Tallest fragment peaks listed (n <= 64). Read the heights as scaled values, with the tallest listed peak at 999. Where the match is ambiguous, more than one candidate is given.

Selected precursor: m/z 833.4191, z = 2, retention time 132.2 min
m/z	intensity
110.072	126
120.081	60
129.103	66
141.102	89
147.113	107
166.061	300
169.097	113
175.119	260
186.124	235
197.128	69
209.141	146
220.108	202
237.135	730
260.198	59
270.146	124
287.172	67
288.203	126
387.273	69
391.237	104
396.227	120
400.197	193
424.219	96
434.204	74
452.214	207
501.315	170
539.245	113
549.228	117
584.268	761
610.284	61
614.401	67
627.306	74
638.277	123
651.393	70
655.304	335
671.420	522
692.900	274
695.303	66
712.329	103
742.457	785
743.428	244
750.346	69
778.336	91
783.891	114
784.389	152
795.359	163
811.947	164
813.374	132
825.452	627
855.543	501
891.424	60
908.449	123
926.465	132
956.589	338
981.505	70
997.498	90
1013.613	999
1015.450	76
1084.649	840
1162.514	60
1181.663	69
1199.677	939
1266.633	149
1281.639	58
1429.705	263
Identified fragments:
- y_1 +K, 147.113
- y_2 +L, 260.198
- y_3 +M, 391.237
- y_5 +FI, 651.393
- y_8 +TND, 981.505
- y_11 +GEV, 1266.633
- y_12 +Y, 1429.705
- y_13(2+) +H, 783.891
- b_2 +VH, 237.135
- b_3 +Y, 400.197
- b_9, 1015.450
- b_10 +F, 1162.514
- y_1-H2O, 129.103
- b_12-NH3(2+), 695.303
- a_2, 209.141
- imm H, 110.072
- imm F, 120.081
- y_13(2+)+i, 784.389
What it could be:
- VHYGEVTNDFIMLK (50%)
- VHYGEVTNDFLMLK (50%)
I/L variants: identical fragment masses.

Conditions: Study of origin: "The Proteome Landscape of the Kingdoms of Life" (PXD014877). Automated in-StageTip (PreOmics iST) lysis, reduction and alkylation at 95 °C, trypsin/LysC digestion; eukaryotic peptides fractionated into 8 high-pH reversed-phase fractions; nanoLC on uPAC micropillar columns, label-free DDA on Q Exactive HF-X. Recorded for this sample: organism: Gallus gallus; fraction: high-pH fraction 7. Protein digestion was performed with trypsin. Precursor fragmentation: HCD.